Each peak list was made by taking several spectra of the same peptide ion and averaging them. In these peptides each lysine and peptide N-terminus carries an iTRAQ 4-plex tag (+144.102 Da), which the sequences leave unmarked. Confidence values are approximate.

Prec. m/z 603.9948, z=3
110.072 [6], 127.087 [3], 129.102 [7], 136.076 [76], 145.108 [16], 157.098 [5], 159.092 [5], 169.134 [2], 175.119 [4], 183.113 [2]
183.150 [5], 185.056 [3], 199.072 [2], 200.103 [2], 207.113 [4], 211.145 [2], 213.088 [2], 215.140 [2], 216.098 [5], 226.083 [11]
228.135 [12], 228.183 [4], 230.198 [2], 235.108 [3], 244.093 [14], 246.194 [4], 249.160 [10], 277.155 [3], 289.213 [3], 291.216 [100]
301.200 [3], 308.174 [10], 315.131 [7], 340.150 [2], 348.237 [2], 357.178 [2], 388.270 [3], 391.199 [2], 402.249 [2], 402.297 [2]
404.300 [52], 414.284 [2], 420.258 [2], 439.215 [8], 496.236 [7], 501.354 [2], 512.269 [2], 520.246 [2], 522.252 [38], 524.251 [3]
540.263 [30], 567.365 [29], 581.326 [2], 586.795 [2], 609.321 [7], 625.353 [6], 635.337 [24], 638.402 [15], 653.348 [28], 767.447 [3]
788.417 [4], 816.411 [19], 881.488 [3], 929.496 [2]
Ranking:
#1 YMTIYINEAYIK, 99%
Mods: only the fixed ones | Chemical formula: C80[13C]6H132N16[15N]2O22S | From protein: High molecular weight rhoptry protein 2 (RhopH2, C0H571) | Species: Plasmodium falciparum | Residues whose order the peaks leave open: none
Labelled peaks:
110.072 [6] [?], 127.087 [3] [?], 129.102 [7] [?], 136.076 [76] [Imm-Y], 145.108 [16] [whole tag], 157.098 [5] [?], 159.092 [5] [?], 169.134 [2] [?], 175.119 [4] [?], 183.113 [2] [?]
183.150 [5] [?], 185.056 [3] [?], 199.072 [2] [?], 200.103 [2] [?], 207.113 [4] [AY-CO internal], 211.145 [2] [?], 213.088 [2] [?], 215.140 [2] [TI internal], 216.098 [5] [NE-CO internal], 226.083 [11] [NE-H2O internal]
228.135 [12] [IN internal], 228.183 [4] [?], 230.198 [2] [?], 235.108 [3] [AY internal], 244.093 [14] [NE internal], 246.194 [4] [?], 249.160 [10] [IY-CO internal], 277.155 [3] [IY internal], 289.213 [3] [?], 291.216 [100] [y1]
301.200 [3] [?], 308.174 [10] [b1], 315.131 [7] [NEA internal], 340.150 [2] [?], 348.237 [2] [?], 357.178 [2] [INE internal], 388.270 [3] [?], 391.199 [2] [YIN internal], 402.249 [2] [?], 402.297 [2] [?]
404.300 [52] [y2], 414.284 [2] [?], 420.258 [2] [?], 439.215 [8] [b2], 496.236 [7] [?], 501.354 [2] [?], 512.269 [2] [a3], 520.246 [2] [YINE internal], 522.252 [38] [b3-H2O], 524.251 [3] [?]
540.263 [30] [b3], 567.365 [29] [y3], 581.326 [2] [?], 586.795 [2] [?], 609.321 [7] [?], 625.353 [6] [a4], 635.337 [24] [b4-H2O], 638.402 [15] [y4], 653.348 [28] [b4], 767.447 [3] [y5]
788.417 [4] [a5], 816.411 [19] [b5], 881.488 [3] [y6], 929.496 [2] [b6]

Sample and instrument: The sample under study is from Plasmodium falciparum. The fragments were produced by HCD.